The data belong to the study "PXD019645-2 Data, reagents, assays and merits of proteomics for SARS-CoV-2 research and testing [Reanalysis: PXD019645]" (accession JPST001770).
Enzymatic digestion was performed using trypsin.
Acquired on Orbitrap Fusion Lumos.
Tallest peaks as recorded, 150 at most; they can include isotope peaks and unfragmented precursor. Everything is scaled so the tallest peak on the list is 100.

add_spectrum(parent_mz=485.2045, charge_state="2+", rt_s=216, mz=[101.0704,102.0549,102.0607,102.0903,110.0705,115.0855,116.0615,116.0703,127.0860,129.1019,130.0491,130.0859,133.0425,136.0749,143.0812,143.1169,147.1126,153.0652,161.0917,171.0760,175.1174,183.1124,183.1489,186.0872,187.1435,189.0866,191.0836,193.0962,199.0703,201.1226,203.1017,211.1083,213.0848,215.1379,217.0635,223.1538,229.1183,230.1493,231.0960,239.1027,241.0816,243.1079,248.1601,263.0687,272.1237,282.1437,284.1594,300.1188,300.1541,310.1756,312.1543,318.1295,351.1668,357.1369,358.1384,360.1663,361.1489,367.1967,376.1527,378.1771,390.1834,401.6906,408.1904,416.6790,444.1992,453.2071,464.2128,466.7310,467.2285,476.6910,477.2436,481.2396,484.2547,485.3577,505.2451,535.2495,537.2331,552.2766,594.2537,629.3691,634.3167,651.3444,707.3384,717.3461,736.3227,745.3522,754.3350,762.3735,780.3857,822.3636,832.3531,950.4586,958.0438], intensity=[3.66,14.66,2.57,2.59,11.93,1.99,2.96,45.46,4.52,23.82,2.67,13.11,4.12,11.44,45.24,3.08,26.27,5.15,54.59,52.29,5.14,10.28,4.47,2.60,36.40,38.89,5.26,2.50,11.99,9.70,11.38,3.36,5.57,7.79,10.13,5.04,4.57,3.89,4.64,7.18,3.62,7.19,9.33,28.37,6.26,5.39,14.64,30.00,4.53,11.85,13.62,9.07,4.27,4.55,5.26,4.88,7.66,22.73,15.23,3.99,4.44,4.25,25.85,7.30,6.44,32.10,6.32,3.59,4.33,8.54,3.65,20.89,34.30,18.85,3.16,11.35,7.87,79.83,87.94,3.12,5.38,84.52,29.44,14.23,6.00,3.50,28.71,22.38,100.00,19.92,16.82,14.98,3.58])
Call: M[Oxidation]DLGEC[Carbamidomethyl]TK [almost certain, 99%]
PTMs: oxidation on M1 and carbamidomethylation on C6
Chemical formula: C37H64N10O16S2
Explained intensity: 27%
Backbone bonds with an ion: 7 of 7
Precursor neutral mass: 968.394 Da
Residues the ladder does not order: none
Fragment matches:
594.2537: y(5)
453.2071: prec-CH4SO 2+
707.3384: y(6)
263.0687: b(2)
147.1126: y(1)
408.1904: y(3)
129.1019: y(1)-H2O
822.3636: y(7)
376.1527: b(3)
102.0549: E immonium
312.1543: b(3)-CH4SO
130.0859: y(1)-NH3
199.0703: b(2)-CH4SO
248.1601: y(2)
476.6910: prec-NH3 2+
537.2331: y(4)
282.1437: int LGE-H2O
358.1384: b(3)-H2O
300.1541: int LGE
390.1834: y(3)-H2O
133.0425: C(cam) immonium
230.1493: y(2)-H2O
Likely co-fragmented peptide: STEVANGYK/2 at m/z 484.74, with b(2) 189.0866, y(2) 310.1756, b(3) 318.1295, y(3) 367.1967, y(4) 481.2396, y(5) 552.2766, y(6) 651.3444, y(7) 780.3857